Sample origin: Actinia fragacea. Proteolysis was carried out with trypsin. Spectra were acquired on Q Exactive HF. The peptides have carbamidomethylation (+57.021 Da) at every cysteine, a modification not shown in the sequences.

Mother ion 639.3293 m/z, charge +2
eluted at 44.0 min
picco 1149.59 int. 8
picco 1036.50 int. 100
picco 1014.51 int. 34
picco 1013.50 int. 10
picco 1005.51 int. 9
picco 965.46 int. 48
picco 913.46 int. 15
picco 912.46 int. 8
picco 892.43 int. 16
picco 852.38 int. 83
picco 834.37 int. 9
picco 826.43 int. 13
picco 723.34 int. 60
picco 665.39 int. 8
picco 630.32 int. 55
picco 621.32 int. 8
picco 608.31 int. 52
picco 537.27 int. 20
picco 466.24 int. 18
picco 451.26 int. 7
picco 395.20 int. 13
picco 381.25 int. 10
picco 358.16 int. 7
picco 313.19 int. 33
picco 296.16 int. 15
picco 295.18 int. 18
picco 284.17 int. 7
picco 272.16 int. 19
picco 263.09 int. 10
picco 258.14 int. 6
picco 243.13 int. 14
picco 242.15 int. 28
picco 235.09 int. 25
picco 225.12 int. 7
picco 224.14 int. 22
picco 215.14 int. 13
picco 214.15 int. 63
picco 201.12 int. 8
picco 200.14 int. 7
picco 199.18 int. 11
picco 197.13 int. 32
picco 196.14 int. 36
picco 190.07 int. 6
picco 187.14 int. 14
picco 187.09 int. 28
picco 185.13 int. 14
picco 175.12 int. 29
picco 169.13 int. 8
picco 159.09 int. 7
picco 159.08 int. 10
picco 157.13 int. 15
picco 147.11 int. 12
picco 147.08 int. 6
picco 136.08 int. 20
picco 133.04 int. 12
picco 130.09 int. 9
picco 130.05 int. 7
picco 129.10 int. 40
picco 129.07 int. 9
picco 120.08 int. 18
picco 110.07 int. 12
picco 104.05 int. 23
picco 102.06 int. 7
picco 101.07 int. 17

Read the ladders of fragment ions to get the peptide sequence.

Precursor: m/z 639.3293; charge: 2+; neutral mass: 1276.644 Da.

For the y series, read from the C-terminus and start from water plus a proton (19.018):
y1 175.12: +156.10 = R
y3 395.20: +220.08 = a gap that could be G + Y
y4 466.24: +71.04 = A
y5 537.27: +71.03 = A
y6 608.31: +71.04 = A
y7 723.34: +115.03 = D
y8 852.38: +129.04 = E
y9 965.46: +113.08 = L/I
y10 1036.50: +71.04 = A
y11 1149.59: +113.09 = L/I
From the last y ion to the whole peptide (MH+): 128.06 = Q

b ions read from the N-terminal end; the starting point is a proton (1.007):
b2 242.15: +241.14 = a gap that could be L/I + Q
b3 313.19: +71.04 = A

These steps get as far as QLALEDAAA[gap 220.08]R, leaving the gaps open. Each L may be isoleucine.

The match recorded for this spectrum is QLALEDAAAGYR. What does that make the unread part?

220.08 = GY (calculated 220.085)
Its calculated mass is 1276.641 Da, and the precursor gives 1276.644.

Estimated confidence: very high
Annotated peaks: y10 (1036.50) | y8 (852.38) | a2 (214.15) | y7 (723.34) | parent-H2O 2+ (630.32) | y6 (608.31) | y9 (965.46) | b3 (313.19) | y1 (175.12) | b2 (242.15) | b2-H2O (224.14) | Imm-Y (136.08) | y5 (537.27) | y4 (466.24) | b3-H2O (295.18) | a1 (101.07) | internal LA-CO (157.13) | b3-NH3 (296.16) | internal LE (243.13) | internal LA (185.13) | y3 (395.20) | internal LE-CO (215.14) | y8-H2O (834.37) | internal AG (129.07) | y11 (1149.59) | Imm-E (102.06) | b2-NH3 (225.12) | internal LED (358.16)